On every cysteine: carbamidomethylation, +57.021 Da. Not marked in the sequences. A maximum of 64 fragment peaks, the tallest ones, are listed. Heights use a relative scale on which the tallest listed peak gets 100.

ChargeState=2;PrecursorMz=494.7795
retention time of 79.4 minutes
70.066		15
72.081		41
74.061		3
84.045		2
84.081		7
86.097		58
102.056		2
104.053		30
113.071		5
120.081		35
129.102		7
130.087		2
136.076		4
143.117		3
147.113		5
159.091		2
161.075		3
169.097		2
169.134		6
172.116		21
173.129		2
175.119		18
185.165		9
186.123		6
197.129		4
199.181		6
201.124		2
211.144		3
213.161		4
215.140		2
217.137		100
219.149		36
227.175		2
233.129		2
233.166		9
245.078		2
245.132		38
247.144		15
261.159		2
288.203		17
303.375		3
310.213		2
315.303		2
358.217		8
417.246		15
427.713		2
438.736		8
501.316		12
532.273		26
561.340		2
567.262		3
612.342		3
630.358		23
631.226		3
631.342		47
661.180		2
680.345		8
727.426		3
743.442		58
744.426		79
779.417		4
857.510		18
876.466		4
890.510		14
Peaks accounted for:
175.12: y1+
288.20: y2+
417.25: y3+
532.27: y4+
631.34: y5+
744.43: y6+
857.51: y7+
245.13: b2+
358.22: b3+
217.14: a2+
185.17: internal LV-CO
199.18: internal LL-CO
213.16: internal LV
227.18: internal LL
245.08: internal DE
72.08: imm V
84.05: imm E-H2O
86.10: imm L/I
102.06: imm E
104.05: imm M
Potential peptides:
- MLLVDELR (0.99)
PTMs: none
Formula: C43H77N11O13S
Calculated monoisotopic mass: 987.5423 Da
Mass error: +2.2 ppm
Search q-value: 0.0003
Observed mass: 987.544 Da
Order not fixed by the main ion series: none

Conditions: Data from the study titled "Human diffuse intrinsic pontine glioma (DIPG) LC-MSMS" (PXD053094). The sample under study is from Homo sapiens. Cleaved with trypsin. Instrument and fragmentation method: Q Exactive HF, HCD.